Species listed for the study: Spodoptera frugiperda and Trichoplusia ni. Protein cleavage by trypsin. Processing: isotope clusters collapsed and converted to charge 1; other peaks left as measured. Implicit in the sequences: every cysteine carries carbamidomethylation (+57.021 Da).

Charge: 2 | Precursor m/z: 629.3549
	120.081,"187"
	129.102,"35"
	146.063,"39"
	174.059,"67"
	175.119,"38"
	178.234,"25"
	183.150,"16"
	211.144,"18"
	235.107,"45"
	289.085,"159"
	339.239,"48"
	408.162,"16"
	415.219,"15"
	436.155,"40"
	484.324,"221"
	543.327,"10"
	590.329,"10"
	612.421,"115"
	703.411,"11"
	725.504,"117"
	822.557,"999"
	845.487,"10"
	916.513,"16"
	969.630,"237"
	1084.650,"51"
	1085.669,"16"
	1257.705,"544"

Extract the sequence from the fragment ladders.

Precursor record: m/z 629.3549 | charge 2+ | neutral mass 1256.695 Da.

Take water plus a proton (19.018) as the start and read the y series from the C-terminus:
y1 175.119: +156.101 = R
y 484.324: +309.205 = a gap that this step does not resolve
y 612.421: +128.097 = K
y 725.504: +113.083 = L/I
y 822.557: +97.053 = P
y 969.630: +147.073 = F
y 1084.650: +115.020 = D
Subtract the last y ion from the whole peptide (MH+): 173.05 = M with the terminal +42.01

Start at 1.007 (a proton) and follow the b series from the N-terminus:
b1 174.059: +173.052 = M with the terminal +42.01
b2 289.085: +115.026 = D
b3 436.155: +147.070 = F

The steps fix [Acetyl]-MDFPLK(309.205 Da)R, where a mass stands for residues that they leave open. Mass does not tell L from I, so L stands for either.

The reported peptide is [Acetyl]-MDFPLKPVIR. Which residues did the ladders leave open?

Gap 309.205 -> PVI (309.205)
Total: 1256.695 Da calculated, 1256.695 Da from the precursor.

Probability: 99%
Explained peaks: immonium F at 120.081 | a1 at 146.063 | b1 at 174.059 | y1 at 175.119 | PL-28 internal at 183.150 | PL internal at 211.144 | b2 at 289.085 | PLK internal at 339.239 | a3 at 408.162 | b3 at 436.155 | y4 at 484.324 | y5 at 612.421 | y6 at 725.504 | y7 at 822.557 | y8 at 969.630 | y9 at 1084.650 | precursor at 1257.705